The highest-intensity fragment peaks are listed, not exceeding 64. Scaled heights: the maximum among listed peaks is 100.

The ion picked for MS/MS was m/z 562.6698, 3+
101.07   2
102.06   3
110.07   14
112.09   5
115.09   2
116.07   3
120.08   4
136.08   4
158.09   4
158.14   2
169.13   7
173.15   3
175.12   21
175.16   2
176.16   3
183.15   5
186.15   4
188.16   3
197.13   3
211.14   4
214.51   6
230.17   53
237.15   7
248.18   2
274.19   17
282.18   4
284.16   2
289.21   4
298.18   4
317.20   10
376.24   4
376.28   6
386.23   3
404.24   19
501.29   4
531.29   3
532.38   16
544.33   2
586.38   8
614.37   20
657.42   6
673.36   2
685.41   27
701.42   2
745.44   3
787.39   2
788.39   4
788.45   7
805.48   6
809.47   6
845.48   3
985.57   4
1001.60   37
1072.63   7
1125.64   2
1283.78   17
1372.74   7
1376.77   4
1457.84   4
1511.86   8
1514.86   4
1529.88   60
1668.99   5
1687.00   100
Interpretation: [+229.1629]-SSPLAPVSGEK[+229.1629]R
ID confidence: 99%
Modifications: a TMT 6/10/11-plex tag on the N-terminus and a TMT 6/10/11-plex tag on K11; Elemental formula: C68[13C]8H130N18[15N]2O22; Calculated mass: 1684.9878 Da; Precursor error: -0.1 ppm; Share of listed intensity explained: 45%; Cleavages seen: 8 of 11; Protein: Lipase maturation factor 2 (LMF2, Q9BU23); Protein positions: 663-674; Taxon: Homo sapiens; Precursor neutral mass: 1684.988 Da
Peaks accounted for: 175.12 -> y1, 532.38 -> y2, 805.48 -> y5, 1001.60 -> y7, 1072.63 -> y8, 317.20 -> b1, 404.24 -> b2, 501.29 -> b3, 614.37 -> b4, 685.41 -> b5, 158.09 -> y1-NH3, 701.42 -> y4-NH3, 788.45 -> y5-NH3, 386.23 -> b2-H2O, 289.21 -> a1, 376.24 -> a2, 586.38 -> a4, 657.42 -> a5, 282.18 -> internal PLA, 284.16 -> internal PVS, 298.18 -> internal SPL, 544.33 -> internal GEK[+229.1629], 102.06 -> imm(E), 112.09 -> imm(R-NH3), 230.17 -> whole tag

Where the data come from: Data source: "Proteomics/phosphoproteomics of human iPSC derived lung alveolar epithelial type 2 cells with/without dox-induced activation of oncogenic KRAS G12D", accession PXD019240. Sample origin: Homo sapiens. Recorded for this sample: strain: iPSC line with NKX2-1 GFP and SFTPC tdTomato reporters; material: iPSC-derived alveolar epithelial type 2 cells; genotype: doxycycline-inducible KRAS G12D in AAVS1; extract: whole proteome; tmt mix: doxycycline vs vehicle. The protease here was trypsin. The measurements were made on Q Exactive HF-X. Where isotope peaks gave a fragment's charge, it was converted to its singly charged m/z.